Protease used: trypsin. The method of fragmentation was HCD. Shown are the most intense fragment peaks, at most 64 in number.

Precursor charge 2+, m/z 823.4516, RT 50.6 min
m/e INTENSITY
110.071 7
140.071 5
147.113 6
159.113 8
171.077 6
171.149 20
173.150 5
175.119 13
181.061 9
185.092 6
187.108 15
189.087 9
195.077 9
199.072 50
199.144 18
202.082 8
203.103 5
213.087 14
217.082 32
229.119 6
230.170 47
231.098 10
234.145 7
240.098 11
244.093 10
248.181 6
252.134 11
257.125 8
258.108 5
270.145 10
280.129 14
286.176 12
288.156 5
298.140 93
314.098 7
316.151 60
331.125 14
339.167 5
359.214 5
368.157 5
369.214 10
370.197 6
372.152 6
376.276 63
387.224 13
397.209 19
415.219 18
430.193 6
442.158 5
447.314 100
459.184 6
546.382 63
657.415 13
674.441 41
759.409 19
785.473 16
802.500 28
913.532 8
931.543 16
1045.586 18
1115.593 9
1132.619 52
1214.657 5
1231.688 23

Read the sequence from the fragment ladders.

A neutral mass of 1644.889 Da follows from the precursor at m/z 823.4516 with charge 2+.

y ladder, starting at 19.018 for water plus a proton, read from the C-terminus:
y1 376.276: +357.258 = K(+229.16)
y2 447.314: +71.038 = A
y3 546.382: +99.068 = V
y4 674.441: +128.059 = Q
y5 802.500: +128.059 = Q
y6 931.543: +129.043 = E
y7 1045.586: +114.043 = N
y8 1132.619: +87.033 = S
y9 1231.688: +99.069 = V
Step from the last y ion to MH+: 414.21 = a gap that this step does not resolve

b ions read from the N-terminal end; the starting point is a proton (1.007):
b2 217.082: +216.075 = perhaps D + T, or E + S (order unknown)
b3 316.151: +99.069 = V
b4 415.219: +99.068 = V

That gives [216.075]VVVSNEQQVAK[TMT6plex]; these steps do not settle the rest.

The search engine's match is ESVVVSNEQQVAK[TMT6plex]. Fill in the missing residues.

The gap of 216.075 is ES, calculated 216.075.
Whole peptide: calculated 1644.889 Da, measured 1644.889.

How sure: secure, 99%
Marked peaks: 447.314 (y2); 298.140 (b3-H2O); 376.276 (y1); 546.382 (y3); 316.151 (b3); 1132.619 (y8); 199.072 (b2-H2O); 230.170 (cleaved tag); 674.441 (y4); 217.082 (b2); 802.500 (y5); 1231.688 (y9); 171.149 (int. VV-CO); 397.209 (b4-H2O); 415.219 (b4); 199.144 (int. VV); 1045.586 (y7); 931.543 (y6); 785.473 (y5-NH3); 187.108 (int. SV); 331.125 (int. SNE); 657.415 (y4-NH3); 387.224 (a4); 286.176 (int. SVV); 240.098 (int. EQ-H2O); 244.093 (int. NE); 1115.593 (y8-NH3); 189.087 (a2); 257.125 (int. QQ); 159.113 (int. SV-CO); 202.082 (int. SN); 913.532 (y6-H2O); 430.193 (int. VSNE); 459.184 (int. SNEQ); 372.152 (int. NEQ); 258.108 (int. EQ); 288.156 (a3); 1214.657 (y9-NH3)